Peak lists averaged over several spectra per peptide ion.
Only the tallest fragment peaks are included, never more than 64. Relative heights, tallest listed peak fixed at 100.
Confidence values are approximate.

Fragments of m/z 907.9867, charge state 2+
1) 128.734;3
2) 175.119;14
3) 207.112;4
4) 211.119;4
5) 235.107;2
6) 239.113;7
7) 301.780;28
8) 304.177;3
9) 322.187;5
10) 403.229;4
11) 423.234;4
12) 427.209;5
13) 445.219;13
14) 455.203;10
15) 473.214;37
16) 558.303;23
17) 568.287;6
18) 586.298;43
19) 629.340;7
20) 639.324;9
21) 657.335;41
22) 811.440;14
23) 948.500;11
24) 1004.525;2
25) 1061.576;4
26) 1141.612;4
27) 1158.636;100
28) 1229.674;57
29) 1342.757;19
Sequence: SFTHLAPIHGTHIVER
Confidence in the match: 0.99
Modified residues: none; Formula: C82H127N25O22; Monoisotopic mass: 1813.9588 Da; Matched intensity: 91%; Cleavages seen: 8 of 15; From protein: Lipopolysaccharide heptosyltransferase 3 (waaQ, P25742); Organism: Escherichia coli; Residues the ladder does not order: S1-F2, T3-H4, P7-I8, G10-I13, V14-E15
Labelled peaks: y1 at 175.119; y3 at 403.229; y7 at 811.440; y8 at 948.500; y10 at 1158.636; y11 at 1229.674; y12 at 1342.757; b2 at 235.107; b4 at 473.214; b5 at 586.298; b6 at 657.335; b9 at 1004.525; y10-NH3 at 1141.612; b4-H2O at 455.203; b5-H2O at 568.287; b6-H2O at 639.324; a2 at 207.112; a4 at 445.219; a5 at 558.303; a6 at 629.340; TH-CO internal at 211.119; TH internal at 239.113; HLA internal at 322.187; THLA internal at 423.234

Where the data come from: Source species: Escherichia coli. Fragmentation was done with HCD.